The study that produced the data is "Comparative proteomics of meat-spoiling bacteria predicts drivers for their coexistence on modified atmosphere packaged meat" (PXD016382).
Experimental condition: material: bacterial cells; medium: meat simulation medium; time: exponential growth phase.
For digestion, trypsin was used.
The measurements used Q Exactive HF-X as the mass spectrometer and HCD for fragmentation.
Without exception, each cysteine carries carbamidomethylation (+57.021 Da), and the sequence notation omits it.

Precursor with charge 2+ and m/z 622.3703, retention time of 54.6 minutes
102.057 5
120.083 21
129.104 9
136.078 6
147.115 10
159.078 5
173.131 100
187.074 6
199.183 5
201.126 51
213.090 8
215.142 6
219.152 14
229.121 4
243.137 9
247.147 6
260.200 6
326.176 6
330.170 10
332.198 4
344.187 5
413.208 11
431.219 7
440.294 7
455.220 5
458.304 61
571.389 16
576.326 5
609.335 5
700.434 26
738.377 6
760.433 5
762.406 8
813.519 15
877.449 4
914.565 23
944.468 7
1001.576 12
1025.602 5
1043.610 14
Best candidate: SLETIEIPTLK
Posterior probability: 99%
Molecular formula: C56H98N12O19; Precursor mass error: +15.2 ppm; Explained intensity: 75%; Bonds covered: 8 of 10; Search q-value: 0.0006; Protein's organism: Carnobacterium maltaromaticum; Peptide ends: one end was not made by the enzyme; Stretches of unproven order: S1-L2, P8-T9
Assigned peaks: 102.057 (imm E), 129.104 (y1-18), 147.115 (y1), 173.131 (a2), 201.126 (b2), 215.142 (internal-TI), 243.137 (internal-LE), 260.200 (y2), 326.176 (internal-LET-18), 330.170 (b3), 344.187 (internal-LET), 413.208 (b4-18), 431.219 (b4), 440.294 (y4-18), 458.304 (y4), 571.389 (y5), 700.434 (y6), 813.519 (y7), 914.565 (y8), 1025.602 (y9-18), 1043.610 (y9)